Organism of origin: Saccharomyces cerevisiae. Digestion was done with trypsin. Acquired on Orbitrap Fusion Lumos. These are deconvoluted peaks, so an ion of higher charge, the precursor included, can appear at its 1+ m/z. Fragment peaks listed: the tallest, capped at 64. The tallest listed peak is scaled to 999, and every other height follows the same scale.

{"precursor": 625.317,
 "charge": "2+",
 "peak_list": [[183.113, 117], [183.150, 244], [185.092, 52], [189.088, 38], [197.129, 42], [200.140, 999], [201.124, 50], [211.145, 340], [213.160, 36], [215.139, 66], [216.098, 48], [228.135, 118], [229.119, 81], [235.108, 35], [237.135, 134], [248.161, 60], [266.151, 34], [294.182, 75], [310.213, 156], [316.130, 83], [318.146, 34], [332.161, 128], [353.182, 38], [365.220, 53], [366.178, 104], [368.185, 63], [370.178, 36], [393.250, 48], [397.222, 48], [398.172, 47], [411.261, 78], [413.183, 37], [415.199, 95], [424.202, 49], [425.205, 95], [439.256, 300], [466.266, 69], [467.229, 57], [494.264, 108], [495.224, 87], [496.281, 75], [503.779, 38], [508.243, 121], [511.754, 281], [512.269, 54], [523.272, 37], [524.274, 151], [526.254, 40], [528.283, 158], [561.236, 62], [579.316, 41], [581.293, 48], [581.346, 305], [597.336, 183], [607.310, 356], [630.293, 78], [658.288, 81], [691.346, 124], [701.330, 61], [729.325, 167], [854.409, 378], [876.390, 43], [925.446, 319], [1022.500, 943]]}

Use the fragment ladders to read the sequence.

The precursor sits at m/z 625.317 with charge 2+, so the neutral mass is 1248.619 Da.

y series, C-terminal residue first, counted from water plus a proton (19.018):
y2 294.182: +275.164 = a gap consistent with F + K
y3 365.220: +71.038 = A
y4 528.283: +163.063 = Y
y5 691.346: +163.063 = Y
y6 854.409: +163.063 = Y
y7 925.446: +71.037 = A
y8 1022.500: +97.054 = P
Gap from the last y ion to MH+: 227.13 = a gap consistent with A + R, or L/I + N, or Q + V

The steps fix [227.13]PAYYYA[275.164], where a mass stands for residues that they leave open.

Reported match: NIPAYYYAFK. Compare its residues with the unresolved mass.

227.13 = NI (calculated 227.127)
275.164 = FK (calculated 275.163)
Total: 1248.618 Da calculated, 1248.619 Da from the precursor.

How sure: firm
Explained peaks: 183.150 [internal-IP-CO], 200.140 [a2], 211.145 [internal-IP], 228.135 [b2], 235.108 [internal-AY], 294.182 [y2], 332.161 [internal-PAY], 365.220 [y3], 398.172 [internal-AYY], 495.224 [internal-PAYY], 511.754 [y8++], 528.283 [y4], 561.236 [internal-AYYY], 658.288 [internal-PAYYY], 691.346 [y5], 729.325 [internal-PAYYYA], 854.409 [y6], 925.446 [y7], 1022.500 [y8]